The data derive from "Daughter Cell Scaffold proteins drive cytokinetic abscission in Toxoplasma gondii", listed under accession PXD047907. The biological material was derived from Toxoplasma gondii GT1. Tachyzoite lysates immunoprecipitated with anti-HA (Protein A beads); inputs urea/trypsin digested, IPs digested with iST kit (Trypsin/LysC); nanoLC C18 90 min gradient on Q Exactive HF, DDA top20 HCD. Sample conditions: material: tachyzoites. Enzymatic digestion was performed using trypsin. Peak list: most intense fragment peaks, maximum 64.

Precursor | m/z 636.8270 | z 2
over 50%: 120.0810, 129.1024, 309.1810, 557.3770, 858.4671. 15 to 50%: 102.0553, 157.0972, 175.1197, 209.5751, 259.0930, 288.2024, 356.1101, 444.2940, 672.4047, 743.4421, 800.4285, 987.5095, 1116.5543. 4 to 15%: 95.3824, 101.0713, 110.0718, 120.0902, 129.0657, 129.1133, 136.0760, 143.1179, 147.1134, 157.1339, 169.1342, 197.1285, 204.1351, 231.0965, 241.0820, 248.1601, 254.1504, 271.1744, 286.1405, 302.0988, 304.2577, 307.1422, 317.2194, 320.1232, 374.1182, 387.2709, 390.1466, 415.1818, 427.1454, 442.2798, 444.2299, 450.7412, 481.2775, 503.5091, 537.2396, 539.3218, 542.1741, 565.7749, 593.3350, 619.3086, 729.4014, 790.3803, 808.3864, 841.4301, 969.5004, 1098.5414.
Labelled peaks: 175.12 -> y1 +R | 288.20 -> y2 +L | 387.27 -> y3 +V | 444.29 -> y4 +G | 557.38 -> y5 +L | 672.40 -> y6 +D | 743.44 -> y7 +A | 858.47 -> y8 +D | 987.51 -> y9 +E | 1116.55 -> y10 +E | 157.10 -> b2 +GV | 286.14 -> b3 +E | 415.18 -> b4 +E | 1098.54 -> b11 | 271.17 -> y2-NH3 | 969.50 -> y9-H2O | 129.10 -> a2 | 231.10 -> int. EE-CO | 241.08 -> int. EE-H2O | 259.09 -> int. EE | 302.10 -> int. DAD | 356.11 -> int. EED-H2O | 374.12 -> int. EED | 102.06 -> immonium E | 129.11 -> immonium R
Candidates, best first:
1. GVEEDADLGVLR, secure, 99%
Modified residues: none
Formula: C53H89N15O21
Calculated mass: 1271.6357 Da
Mass error: +2.9 ppm
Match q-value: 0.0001
Measured neutral mass: 1271.639 Da
Residues whose order the peaks leave open: G1-V2